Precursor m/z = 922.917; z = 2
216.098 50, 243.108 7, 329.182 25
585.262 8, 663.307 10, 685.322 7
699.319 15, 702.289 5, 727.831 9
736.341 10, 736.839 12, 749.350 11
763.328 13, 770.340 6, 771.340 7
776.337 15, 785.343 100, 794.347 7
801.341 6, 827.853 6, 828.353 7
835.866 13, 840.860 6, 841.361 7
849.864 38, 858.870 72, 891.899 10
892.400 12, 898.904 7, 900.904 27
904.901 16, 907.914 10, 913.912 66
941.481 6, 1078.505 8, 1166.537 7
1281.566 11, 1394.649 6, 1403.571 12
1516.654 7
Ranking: unidentified
Neutral mass: 1843.819 Da

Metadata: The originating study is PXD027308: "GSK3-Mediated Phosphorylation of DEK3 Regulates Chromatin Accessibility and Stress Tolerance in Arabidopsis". The sample was taken from Arabidopsis thaliana. The sample: material: seedling nuclei; time: 10 days old; genotype: DEK3-GFP wild type; treatment: GFP immunoprecipitation; extract: anti-GFP pull-down of cross-linked nuclear extract. Proteins were digested with trypsin. Precursors were fragmented using HCD; instrument: Q Exactive.